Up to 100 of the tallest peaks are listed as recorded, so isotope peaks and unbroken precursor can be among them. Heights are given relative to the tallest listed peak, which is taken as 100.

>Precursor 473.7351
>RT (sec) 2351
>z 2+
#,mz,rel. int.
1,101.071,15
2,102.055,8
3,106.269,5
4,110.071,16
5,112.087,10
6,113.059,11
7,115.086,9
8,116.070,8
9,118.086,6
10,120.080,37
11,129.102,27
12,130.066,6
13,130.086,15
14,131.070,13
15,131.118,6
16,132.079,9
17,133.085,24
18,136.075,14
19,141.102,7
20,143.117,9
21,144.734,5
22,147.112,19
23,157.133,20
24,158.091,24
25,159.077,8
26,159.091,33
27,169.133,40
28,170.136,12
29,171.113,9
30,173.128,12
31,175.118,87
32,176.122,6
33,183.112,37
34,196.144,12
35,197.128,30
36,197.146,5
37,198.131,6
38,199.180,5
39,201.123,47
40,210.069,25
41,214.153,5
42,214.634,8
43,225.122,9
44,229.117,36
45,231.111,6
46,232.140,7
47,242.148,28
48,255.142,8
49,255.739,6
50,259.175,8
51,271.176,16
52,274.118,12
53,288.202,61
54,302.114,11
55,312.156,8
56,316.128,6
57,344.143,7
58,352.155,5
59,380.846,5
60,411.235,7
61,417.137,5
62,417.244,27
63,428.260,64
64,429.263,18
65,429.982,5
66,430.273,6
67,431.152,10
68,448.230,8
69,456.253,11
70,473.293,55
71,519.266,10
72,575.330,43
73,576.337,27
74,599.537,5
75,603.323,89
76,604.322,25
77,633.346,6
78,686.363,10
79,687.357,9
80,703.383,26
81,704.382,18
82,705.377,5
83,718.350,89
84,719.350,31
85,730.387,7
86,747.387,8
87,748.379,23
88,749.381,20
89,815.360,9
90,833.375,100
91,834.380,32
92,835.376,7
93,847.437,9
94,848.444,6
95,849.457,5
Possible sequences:
  LDDWELR (confident)
Chemical formula: C42H63N11O14; Theoretical neutral mass: 945.4556 Da; Share of listed intensity explained: 44%; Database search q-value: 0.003; Neutral mass: 945.456 Da; Residues the ladder does not order: none
Fragment matches:
E immonium: 102.055
R-NH3 immonium: 112.087
y1-NH3: 158.091
W immonium: 159.091
y1: 175.118
y1 13C: 176.122
a2: 201.123
b2: 229.117
y2-NH3: 271.176
int DW-CO: 274.118
y2: 288.202
int DW: 302.114
int WE: 316.128
b3: 344.143
int DDW: 417.137
y3: 417.244
int DWE: 431.152
y4: 603.323
y4 13C: 604.322
y5: 718.350
y5 13C: 719.350
y6-H2O: 815.360
y6: 833.375
y6 13C: 834.380
y6 13C2: 835.376

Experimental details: Protease: trypsin. The data come from Q Exactive HF-X.